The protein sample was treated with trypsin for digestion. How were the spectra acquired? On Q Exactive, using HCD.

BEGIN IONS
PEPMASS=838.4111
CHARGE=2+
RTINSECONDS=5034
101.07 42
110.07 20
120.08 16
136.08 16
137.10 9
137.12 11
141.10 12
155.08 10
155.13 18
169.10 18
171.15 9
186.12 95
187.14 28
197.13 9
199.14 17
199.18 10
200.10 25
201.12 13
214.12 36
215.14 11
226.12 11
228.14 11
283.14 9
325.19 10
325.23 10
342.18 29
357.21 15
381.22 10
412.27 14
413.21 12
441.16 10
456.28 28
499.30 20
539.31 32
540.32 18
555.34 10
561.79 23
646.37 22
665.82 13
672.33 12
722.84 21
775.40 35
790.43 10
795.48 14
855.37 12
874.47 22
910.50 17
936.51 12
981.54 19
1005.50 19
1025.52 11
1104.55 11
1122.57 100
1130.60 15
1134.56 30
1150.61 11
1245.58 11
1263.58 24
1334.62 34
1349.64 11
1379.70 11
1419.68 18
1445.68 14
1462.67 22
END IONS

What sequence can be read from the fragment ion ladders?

Precursor m/z = 838.4111, charge = 2+, neutral mass = 1674.808 Da.

Beginning at water plus a proton (19.018), read the y ions from the C-terminus:
y1 155.13: +136.11 = K(+8.01)
y3 325.23: +170.10 = perhaps A + V, or G + L/I (order unknown)
y4 412.27: +87.04 = S
y5 499.30: +87.03 = S
y6 646.37: +147.07 = F
y7 775.40: +129.03 = E
y8 874.47: +99.07 = V
y9 1005.50: +131.03 = M
y10 1134.56: +129.06 = E
y12 1334.62: +200.06 = perhaps A + E, or C + P (order unknown)
From the last y ion to the intact peptide (MH+): 341.19 = a gap (residues unknown)

Reading from the N-terminal end, the b series starts at a proton (1.007):
b2 214.12: +213.11 = perhaps G + R, or N + V (order unknown)
b3 342.18: +128.06 = Q
b4 413.21: +71.03 = A

Across the two ladders, b 413.21 to the complement of y 1134.56: 129.05 = E

Reading, N- to C-terminus: <213.11>QAEEMVEFSS<170.10>K[+8.0142] (unresolved stretches are given as masses).

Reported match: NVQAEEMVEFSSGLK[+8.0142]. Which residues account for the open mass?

213.11: NV, 213.111 by calculation
170.10: GL, 170.106 by calculation
Calculated mass 1674.801 Da; observed 1674.808 Da.

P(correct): 0.99
Peak identities:
* 155.13 = y1 +K[+8.0142]
* 325.23 = y3 +GL
* 412.27 = y4 +S
* 499.30 = y5 +S
* 646.37 = y6 +F
* 775.40 = y7 +E
* 874.47 = y8 +V
* 1005.50 = y9 +M
* 1134.56 = y10 +E
* 1263.58 = y11 +E
* 1334.62 = y12 +A
* 214.12 = b2 +NV
* 342.18 = b3 +Q
* 413.21 = b4 +A
* 137.12 = y1-H2O
* 1245.58 = y11-H2O
* 1445.68 = y13-NH3
* 722.84 = y13-H2O++
* 186.12 = a2
* 101.07 = imm. Q
* 120.08 = imm. F